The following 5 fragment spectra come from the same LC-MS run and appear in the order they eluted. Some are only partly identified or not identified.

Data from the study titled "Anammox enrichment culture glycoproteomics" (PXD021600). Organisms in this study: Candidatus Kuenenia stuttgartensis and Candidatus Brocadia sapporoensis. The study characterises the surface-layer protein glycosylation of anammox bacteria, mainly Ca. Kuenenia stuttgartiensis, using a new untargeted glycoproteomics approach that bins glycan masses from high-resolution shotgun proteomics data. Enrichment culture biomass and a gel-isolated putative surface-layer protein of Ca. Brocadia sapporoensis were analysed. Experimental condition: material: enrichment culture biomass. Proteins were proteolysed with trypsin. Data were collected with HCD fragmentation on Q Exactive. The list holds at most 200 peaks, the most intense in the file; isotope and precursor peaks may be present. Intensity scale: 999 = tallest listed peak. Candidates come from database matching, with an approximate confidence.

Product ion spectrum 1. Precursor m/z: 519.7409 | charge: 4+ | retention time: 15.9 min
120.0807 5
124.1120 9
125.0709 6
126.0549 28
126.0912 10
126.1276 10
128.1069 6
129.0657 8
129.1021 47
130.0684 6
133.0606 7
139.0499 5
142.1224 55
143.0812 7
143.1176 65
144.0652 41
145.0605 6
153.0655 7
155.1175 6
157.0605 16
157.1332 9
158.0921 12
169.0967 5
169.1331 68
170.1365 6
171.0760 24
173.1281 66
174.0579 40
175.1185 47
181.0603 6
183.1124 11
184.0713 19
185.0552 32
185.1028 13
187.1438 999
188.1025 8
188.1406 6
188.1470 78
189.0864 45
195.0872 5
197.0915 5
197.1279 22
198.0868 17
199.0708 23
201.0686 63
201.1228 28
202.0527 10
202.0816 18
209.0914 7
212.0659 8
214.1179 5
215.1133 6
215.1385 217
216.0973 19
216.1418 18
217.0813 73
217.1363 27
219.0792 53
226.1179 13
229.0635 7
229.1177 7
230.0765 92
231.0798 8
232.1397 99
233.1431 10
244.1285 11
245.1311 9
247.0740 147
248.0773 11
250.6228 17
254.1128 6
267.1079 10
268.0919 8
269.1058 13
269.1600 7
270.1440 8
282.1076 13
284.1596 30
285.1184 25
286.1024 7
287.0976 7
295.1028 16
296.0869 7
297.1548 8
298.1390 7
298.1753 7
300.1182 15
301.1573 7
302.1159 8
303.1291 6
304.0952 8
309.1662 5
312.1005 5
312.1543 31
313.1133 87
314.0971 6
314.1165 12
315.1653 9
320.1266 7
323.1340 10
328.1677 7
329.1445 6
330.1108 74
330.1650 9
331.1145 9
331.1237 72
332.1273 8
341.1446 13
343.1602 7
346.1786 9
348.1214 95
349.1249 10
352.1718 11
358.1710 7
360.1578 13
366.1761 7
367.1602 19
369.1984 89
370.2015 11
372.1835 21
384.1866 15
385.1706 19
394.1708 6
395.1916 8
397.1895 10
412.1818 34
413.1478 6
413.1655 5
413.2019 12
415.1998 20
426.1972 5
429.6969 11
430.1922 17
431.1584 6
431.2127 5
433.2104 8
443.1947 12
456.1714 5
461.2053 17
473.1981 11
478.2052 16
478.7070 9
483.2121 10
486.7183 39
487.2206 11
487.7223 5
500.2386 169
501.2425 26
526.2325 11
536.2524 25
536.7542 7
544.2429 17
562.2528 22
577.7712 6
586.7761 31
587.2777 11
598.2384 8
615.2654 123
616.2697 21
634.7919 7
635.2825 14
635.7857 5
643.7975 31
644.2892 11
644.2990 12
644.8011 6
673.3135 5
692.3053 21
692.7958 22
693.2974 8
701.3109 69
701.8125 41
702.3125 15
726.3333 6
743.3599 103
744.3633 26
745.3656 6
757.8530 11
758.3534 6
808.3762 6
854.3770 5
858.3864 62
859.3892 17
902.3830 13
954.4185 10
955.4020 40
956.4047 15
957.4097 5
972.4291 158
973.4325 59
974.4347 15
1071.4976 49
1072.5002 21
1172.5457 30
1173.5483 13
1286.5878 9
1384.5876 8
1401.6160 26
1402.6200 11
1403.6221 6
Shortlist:
  TLMDTIN(+0.98)NTVNDKDMHGR 50%
  TLMDTINN(+0.98)TVNDKDMHGR 50%
These differ only in where the modification sits.
Peak assignments (first sequence):
175.1185: y1
232.1397: y2
369.1984: y3
185.1028: y3++
500.2386: y4
250.6228: y4++
615.2654: y5
743.3599: y6
372.1835: y6++
858.3864: y7
429.6969: y7++
972.4291: y8
486.7183: y8++
1071.4976: y9
536.2524: y9++
1172.5457: y10
586.7761: y10++
1286.5878: y11
643.7975: y11++
1401.6160: y12
701.3109: y12++
757.8530: y13++
808.3762: y14++
215.1385: b2
346.1786: b3
461.2053: b4
562.2528: b5
854.3770: b15++
158.0921: y1-NH3
215.1133: y2-NH3
352.1718: y3-NH3
483.2121: y4-NH3
598.2384: y5-NH3
726.3333: y6-NH3
954.4185: y8-H2O
955.4020: y8-NH3
478.2052: y8-NH3++
577.7712: y10-H2O++
634.7919: y11-H2O++
635.2825: y11-NH3++
1384.5876: y12-NH3
692.3053: y12-H2O++
692.7958: y12-NH3++
197.1279: b2-H2O
328.1677: b3-H2O
443.1947: b4-H2O
544.2429: b5-H2O
187.1438: a2
433.2104: a4
173.1281: TV-CO internal
183.1124: TV-H2O internal
188.1025: NT-CO internal
189.0864: DT-CO internal
195.0872: HG internal
198.0868: NT-H2O internal
199.0708: DT-H2O internal
201.1228: TV internal
202.0816: N(+0.98)N-CO internal
214.1179: VN internal
216.0973: NT internal
217.0813: DT internal
217.1363: LM-CO internal
219.0792: MD-CO internal
229.1177: IN(+0.98) internal
230.0765: N(+0.98)N internal
244.1285: DK internal
245.1311: LM internal
247.0740: MD internal
269.1058: MH internal
297.1548: NTV-H2O internal
312.1543: DTI-H2O internal
313.1133: N(+0.98)NT-H2O internal
315.1653: NTV internal
329.1445: VND internal
330.1108: MDT-H2O internal
330.1650: DTI internal
331.1237: N(+0.98)NT internal
343.1602: IN(+0.98)N internal
348.1214: MDT internal
358.1710: NDK internal
360.1578: LMD internal
430.1922: N(+0.98)NTV internal
473.1981: NDKD internal
188.1470: a2 isotope
216.1418: b2 isotope
231.0798: N(+0.98)N internal isotope
233.1431: y2 isotope
248.0773: MD internal isotope
314.1165: N(+0.98)NT-H2O internal isotope
331.1145: MDT-H2O internal isotope
332.1273: N(+0.98)NT internal isotope
349.1249: MDT internal isotope
370.2015: y3 isotope
478.7070: y8-NH3++ isotope
487.2206: y8++ isotope
487.7223: y8++ 2nd isotope
501.2425: y4 isotope
536.7542: y9++ isotope
587.2777: y10++ isotope
616.2697: y5 isotope
635.7857: y11-NH3++ isotope
644.2990: y11++ isotope
644.8011: y11++ 2nd isotope
693.2974: y12-NH3++ isotope
701.8125: y12++ isotope
702.3125: y12++ 2nd isotope
744.3633: y6 isotope
745.3656: y6 2nd isotope
758.3534: y13++ isotope
859.3892: y7 isotope
956.4047: y8-NH3 isotope
957.4097: y8-NH3 2nd isotope
973.4325: y8 isotope
974.4347: y8 2nd isotope
1072.5002: y9 isotope
1173.5483: y10 isotope
1402.6200: y12 isotope
1403.6221: y12 2nd isotope

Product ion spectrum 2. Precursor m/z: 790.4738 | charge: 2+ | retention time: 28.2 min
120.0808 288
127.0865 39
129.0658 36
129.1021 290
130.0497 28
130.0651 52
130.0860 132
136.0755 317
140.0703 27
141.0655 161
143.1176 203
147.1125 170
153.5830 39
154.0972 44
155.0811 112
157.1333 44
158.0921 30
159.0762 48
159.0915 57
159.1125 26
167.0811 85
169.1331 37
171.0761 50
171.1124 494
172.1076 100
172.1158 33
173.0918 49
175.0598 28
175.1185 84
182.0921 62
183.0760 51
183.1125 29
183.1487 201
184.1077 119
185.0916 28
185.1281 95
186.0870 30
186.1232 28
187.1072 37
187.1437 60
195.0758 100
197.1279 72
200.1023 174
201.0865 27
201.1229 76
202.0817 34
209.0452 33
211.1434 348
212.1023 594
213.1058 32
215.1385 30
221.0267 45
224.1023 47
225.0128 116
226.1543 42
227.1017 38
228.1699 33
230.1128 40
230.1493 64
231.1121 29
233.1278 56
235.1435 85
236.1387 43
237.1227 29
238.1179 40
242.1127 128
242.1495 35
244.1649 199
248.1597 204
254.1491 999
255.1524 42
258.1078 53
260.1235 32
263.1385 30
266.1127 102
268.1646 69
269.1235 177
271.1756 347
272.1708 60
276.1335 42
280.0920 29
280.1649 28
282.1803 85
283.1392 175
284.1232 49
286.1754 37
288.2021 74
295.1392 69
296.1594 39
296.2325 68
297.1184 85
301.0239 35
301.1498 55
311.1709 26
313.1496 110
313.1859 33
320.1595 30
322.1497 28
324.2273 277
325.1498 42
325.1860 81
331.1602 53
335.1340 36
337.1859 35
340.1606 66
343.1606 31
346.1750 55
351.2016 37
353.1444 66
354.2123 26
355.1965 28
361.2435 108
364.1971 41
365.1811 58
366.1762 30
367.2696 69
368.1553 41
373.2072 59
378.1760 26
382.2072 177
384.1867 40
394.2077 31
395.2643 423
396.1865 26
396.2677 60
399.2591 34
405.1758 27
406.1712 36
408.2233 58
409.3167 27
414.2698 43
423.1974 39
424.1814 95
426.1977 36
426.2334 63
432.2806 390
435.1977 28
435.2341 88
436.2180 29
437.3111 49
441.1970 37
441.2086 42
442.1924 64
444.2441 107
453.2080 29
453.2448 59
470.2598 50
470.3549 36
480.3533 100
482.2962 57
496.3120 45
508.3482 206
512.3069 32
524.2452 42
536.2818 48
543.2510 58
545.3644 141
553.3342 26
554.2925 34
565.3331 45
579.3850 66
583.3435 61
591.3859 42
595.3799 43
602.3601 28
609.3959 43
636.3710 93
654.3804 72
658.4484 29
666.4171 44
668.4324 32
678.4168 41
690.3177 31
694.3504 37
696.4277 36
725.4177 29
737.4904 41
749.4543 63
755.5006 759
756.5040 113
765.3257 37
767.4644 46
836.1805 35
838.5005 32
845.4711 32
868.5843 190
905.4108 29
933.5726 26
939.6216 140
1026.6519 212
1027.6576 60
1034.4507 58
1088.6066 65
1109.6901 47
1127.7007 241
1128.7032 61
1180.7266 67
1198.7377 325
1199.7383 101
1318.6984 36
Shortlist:
  LGT(-18.01)QATSALPLIALTK 85%
Molecular formula: C72H126N18O21 | Error: -0.9 ppm | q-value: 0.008 | Source protein: S-layer protein (KsCSTR_09970, A0A6G7GLF5) | Residues: 625-640 | Protein's organism: Kuenenia stuttgartiensis
Peak assignments:
147.1125: y1
248.1597: y2
361.2435: y3
432.2806: y4
545.3644: y5
658.4484: y6
755.5006: y7
868.5843: y8
939.6216: y9
1026.6519: y10
1127.7007: y11
1198.7377: y12
171.1124: b2
254.1491: b3
382.2072: b4
453.2448: b5
554.2925: b6
129.1021: y1-H2O
130.0860: y1-NH3
230.1493: y2-H2O
414.2698: y4-H2O
737.4904: y7-H2O
1109.6901: y11-H2O
1180.7266: y12-H2O
725.4177: y15-NH3++
236.1387: b3-H2O
364.1971: b4-H2O
365.1811: b4-NH3
435.2341: b5-H2O
436.2180: b5-NH3
536.2818: b6-H2O
694.3504: b8-H2O
143.1176: a2
226.1543: a3
354.2123: a4
242.1127: ATS-H2O internal
260.1235: ATS internal
268.1646: ALT-H2O internal
269.1235: GT(-18.01)Q internal
282.1803: ALP internal
283.1392: T(-18.01)QA internal
286.1754: ALT internal
301.1498: QAT internal
324.2273: LPL internal
331.1602: ATSA internal
340.1606: GT(-18.01)QA internal
373.2072: TSAL internal
384.1867: T(-18.01)QAT internal
395.2643: ALPL internal
399.2591: IALT internal
437.3111: LPLI internal
508.3482: PLIAL internal
609.3959: PLIALT internal
172.1158: b2 isotope
255.1524: b3 isotope
396.2677: ALPL internal isotope
756.5040: y7 isotope
1027.6576: y10 isotope
1128.7032: y11 isotope
1199.7383: y12 isotope

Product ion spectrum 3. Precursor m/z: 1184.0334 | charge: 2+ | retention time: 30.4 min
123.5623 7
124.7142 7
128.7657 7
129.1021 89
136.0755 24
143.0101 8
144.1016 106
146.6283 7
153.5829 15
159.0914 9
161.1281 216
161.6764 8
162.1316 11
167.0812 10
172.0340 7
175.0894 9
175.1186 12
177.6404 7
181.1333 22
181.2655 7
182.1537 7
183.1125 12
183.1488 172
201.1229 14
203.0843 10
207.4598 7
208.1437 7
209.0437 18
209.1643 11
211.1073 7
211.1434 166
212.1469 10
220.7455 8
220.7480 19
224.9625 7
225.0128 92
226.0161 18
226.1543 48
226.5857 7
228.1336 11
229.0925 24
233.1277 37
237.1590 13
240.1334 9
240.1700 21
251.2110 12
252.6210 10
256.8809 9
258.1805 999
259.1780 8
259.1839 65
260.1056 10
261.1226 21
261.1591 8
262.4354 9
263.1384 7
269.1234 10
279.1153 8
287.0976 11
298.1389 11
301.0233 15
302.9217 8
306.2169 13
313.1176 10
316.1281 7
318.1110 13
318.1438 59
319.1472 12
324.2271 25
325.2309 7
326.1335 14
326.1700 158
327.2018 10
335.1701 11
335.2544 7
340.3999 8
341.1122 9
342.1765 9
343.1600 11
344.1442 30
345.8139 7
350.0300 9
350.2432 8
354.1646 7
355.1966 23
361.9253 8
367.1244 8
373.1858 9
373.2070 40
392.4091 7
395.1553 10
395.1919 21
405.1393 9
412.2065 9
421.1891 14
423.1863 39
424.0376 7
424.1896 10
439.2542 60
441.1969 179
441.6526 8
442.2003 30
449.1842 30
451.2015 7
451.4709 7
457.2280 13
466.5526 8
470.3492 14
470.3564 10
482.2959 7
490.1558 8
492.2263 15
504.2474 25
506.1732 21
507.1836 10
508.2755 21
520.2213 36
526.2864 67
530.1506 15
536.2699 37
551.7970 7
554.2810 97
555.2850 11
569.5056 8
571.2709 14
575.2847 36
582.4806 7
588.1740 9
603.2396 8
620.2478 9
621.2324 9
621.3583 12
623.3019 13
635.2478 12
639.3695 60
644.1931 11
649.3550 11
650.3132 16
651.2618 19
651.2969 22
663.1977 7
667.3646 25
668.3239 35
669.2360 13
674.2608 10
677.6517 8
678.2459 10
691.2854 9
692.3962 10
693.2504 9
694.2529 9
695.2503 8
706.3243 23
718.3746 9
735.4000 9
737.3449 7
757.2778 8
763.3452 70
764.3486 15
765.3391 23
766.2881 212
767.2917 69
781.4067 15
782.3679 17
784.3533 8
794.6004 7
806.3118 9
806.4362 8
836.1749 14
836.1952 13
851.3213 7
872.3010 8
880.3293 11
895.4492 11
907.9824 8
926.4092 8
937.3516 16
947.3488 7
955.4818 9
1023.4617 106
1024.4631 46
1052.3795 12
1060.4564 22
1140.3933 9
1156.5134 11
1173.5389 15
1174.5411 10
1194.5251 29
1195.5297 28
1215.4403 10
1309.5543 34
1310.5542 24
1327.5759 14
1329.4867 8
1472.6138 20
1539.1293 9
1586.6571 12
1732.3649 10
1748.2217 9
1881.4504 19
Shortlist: unknown

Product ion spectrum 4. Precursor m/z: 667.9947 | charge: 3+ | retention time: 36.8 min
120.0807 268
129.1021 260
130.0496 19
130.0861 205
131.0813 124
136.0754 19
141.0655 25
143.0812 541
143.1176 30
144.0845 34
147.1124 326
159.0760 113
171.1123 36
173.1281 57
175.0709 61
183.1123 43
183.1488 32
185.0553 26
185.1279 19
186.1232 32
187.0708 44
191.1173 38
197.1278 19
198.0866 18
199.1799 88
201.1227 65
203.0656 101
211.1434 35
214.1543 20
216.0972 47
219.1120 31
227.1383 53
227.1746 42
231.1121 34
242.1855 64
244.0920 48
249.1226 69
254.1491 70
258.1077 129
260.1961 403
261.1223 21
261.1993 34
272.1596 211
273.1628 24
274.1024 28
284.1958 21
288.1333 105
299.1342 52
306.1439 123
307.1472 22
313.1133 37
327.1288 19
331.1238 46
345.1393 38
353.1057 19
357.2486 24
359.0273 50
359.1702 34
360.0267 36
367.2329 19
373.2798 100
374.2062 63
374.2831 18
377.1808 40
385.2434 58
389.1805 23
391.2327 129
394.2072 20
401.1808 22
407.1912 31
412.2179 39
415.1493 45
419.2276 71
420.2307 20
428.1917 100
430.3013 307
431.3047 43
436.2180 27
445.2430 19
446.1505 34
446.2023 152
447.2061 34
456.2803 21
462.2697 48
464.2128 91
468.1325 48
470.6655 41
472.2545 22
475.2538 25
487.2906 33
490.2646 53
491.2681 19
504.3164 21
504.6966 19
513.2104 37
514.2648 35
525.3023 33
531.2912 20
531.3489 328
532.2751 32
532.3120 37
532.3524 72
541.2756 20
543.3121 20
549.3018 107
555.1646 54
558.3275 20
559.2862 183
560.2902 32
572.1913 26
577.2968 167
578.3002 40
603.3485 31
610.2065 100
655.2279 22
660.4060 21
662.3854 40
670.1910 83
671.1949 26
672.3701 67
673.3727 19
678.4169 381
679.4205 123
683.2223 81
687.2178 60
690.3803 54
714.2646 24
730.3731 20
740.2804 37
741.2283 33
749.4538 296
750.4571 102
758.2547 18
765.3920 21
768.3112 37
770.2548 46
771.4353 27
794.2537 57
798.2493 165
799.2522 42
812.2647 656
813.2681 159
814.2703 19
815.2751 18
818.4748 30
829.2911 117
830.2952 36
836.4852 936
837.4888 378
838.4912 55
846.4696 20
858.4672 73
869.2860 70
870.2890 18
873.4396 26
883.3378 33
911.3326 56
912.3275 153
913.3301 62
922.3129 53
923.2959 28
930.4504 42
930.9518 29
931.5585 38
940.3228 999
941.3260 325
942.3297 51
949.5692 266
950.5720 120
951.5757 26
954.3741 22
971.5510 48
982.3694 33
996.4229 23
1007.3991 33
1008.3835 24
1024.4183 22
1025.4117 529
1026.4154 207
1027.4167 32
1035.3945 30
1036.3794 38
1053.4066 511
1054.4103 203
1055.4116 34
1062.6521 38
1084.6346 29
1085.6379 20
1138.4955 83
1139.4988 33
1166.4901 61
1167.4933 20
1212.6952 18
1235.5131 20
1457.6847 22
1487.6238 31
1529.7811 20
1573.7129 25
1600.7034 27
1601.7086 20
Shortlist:
  AADSQDSDQLLSAFTGLLK and a sodium ion in place of a proton (+21.982 Da), position not fixed by the fragments 90%
Peak assignments:
147.1124: y1
260.1961: y2
373.2798: y3
430.3013: y4
531.3489: y5
678.4169: y6
749.4538: y7
836.4852: y8
949.5692: y9
1062.6521: y10
1529.7811: y14
765.3920: y14++
930.4504: y17++
143.0812: b2
258.1077: b3
345.1393: b4
610.2065: b6
812.2647: b8
940.3228: b9
1053.4066: b10
1166.4901: b11
129.1021: y1-H2O
130.0861: y1-NH3
242.1855: y2-H2O
660.4060: y6-H2O
818.4748: y8-H2O
931.5585: y9-H2O
327.1288: b4-H2O
794.2537: b8-H2O
922.3129: b9-H2O
923.2959: b9-NH3
1035.3945: b10-H2O
1036.3794: b10-NH3
1235.5131: b12-H2O
912.3275: a9
1025.4117: a10
1138.4955: a11
131.0813: SA-CO internal
141.0655: SA-H2O internal
143.1176: GL-CO internal
159.0760: SA internal
171.1123: GL internal
173.1281: LS-CO internal
175.0709: DS-CO internal
183.1123: LS-H2O internal
185.0553: DS-H2O internal
187.0708: AD internal
191.1173: AF-CO internal
198.0866: SQ-H2O internal
199.1799: LL-CO internal
201.1227: LS internal
203.0656: DS internal
216.0972: SQ internal
219.1120: AF internal
227.1746: LL internal
231.1121: FT-H2O internal
244.0920: DQ internal
249.1226: FT internal
254.1491: LSA-H2O internal
272.1596: LSA internal
274.1024: ADS internal
284.1958: GLL internal
288.1333: SAF-H2O internal
306.1439: SAF internal
313.1133: DSQ-H2O internal
331.1238: DSQ internal
353.1057: SQD(+21.98) internal
377.1808: AFTG internal
385.2434: LLSA internal
407.1912: SAFT internal
419.2276: LSAF internal
468.1325: DSQD(+21.98) internal
120.0807: F immonium
144.0845: b2 isotope
261.1993: y2 isotope
273.1628: LSA internal isotope
307.1472: SAF internal isotope
374.2831: y3 isotope
420.2307: LSAF internal isotope
431.3047: y4 isotope
532.3524: y5 isotope
679.4205: y6 isotope
750.4571: y7 isotope
813.2681: b8 isotope
814.2703: b8 2nd isotope
815.2751: b8 3rd isotope
837.4888: y8 isotope
838.4912: y8 2nd isotope
913.3301: a9 isotope
930.9518: y17++ isotope
941.3260: b9 isotope
942.3297: b9 2nd isotope
950.5720: y9 isotope
951.5757: y9 2nd isotope
1026.4154: a10 isotope
1027.4167: a10 2nd isotope
1054.4103: b10 isotope
1055.4116: b10 2nd isotope
1139.4988: a11 isotope
1167.4933: b11 isotope

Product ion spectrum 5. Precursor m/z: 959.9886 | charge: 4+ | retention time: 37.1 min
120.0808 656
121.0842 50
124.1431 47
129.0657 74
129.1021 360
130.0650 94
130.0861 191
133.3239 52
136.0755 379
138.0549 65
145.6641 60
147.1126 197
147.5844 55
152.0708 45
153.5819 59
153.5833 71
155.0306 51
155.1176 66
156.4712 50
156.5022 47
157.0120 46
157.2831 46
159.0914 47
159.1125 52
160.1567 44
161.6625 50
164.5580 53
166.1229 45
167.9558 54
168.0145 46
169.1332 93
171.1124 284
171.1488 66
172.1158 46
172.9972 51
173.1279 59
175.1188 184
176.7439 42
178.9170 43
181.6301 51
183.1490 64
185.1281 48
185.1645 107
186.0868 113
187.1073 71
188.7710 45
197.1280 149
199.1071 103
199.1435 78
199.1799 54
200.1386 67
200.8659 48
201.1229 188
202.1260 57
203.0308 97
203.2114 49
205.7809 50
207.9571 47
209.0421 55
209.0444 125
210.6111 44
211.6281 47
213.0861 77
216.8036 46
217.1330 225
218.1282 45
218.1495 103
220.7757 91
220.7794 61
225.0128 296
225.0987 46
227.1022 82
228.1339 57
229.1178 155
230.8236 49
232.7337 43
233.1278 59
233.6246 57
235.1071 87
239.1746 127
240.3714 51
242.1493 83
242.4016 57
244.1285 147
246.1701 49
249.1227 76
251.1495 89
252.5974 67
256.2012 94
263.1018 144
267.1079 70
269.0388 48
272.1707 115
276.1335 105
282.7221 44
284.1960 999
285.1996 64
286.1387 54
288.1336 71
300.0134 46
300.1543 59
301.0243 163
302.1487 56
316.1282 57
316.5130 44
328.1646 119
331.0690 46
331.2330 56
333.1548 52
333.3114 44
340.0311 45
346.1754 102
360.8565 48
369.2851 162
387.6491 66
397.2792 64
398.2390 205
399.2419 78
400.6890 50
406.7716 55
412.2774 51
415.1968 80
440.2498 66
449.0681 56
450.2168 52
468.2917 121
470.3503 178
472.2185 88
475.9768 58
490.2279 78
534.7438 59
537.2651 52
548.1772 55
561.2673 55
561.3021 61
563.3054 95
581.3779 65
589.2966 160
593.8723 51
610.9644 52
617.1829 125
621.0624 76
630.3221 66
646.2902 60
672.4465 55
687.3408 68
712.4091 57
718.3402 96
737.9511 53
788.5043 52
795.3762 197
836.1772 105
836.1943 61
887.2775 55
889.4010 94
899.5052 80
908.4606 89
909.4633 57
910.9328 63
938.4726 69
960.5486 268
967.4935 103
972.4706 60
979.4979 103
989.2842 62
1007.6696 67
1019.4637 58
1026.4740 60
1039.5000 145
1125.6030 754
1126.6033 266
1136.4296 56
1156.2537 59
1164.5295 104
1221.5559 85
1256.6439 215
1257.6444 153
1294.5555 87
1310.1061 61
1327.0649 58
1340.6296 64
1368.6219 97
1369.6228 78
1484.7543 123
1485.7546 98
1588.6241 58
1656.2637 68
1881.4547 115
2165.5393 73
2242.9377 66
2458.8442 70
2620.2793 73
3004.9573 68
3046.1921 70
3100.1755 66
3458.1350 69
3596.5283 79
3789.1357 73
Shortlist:
  IGILPVDKN(+0.98)GNYFQGFPFTSGVEVMPEGNFLHIAK 60%
  IGILPVDKNGN(+0.98)YFQGFPFTSGVEVMPEGNFLHIAK 15%
  IGILPVDKNGNYFQGFPFTSGVEVMPEGNFLHIAK picked at isotope +1 10%
A deamidated peptide is hard to tell from a heavier isotope of the unmodified one.
Source protein: PDZ domain-containing protein (KSMBR1_3243, Q1PUT2) | Residues: 454-488 | Protein's organism: Kuenenia stuttgartiensis
Peak assignments (first sequence):
147.1126: y1
218.1495: y2
331.2330: y3
166.1229: y3++
468.2917: y4
581.3779: y5
899.5052: y8
1125.6030: y10
563.3054: y10++
1256.6439: y11
1484.7543: y13
171.1124: b2
284.1960: b3
397.2792: b4
129.1021: y1-H2O
130.0861: y1-NH3
200.1386: y2-H2O
201.1229: y2-NH3
979.4979: y18-H2O++
256.2012: a3
369.2851: a4
244.1285: SGV internal
286.1387: GVE internal
302.1487: GFP internal
328.1646: PFT-H2O internal
333.1548: FQG internal
346.1754: PFT internal
440.2498: PVDK internal
490.2279: PFTSG internal
589.2966: PFTSGV internal
120.0808: F immonium
136.0755: Y immonium
121.0842: F immonium isotope
172.1158: b2 isotope
202.1260: y2-NH3 isotope
285.1996: b3 isotope
1126.6033: y10 isotope
1257.6444: y11 isotope
1485.7546: y13 isotope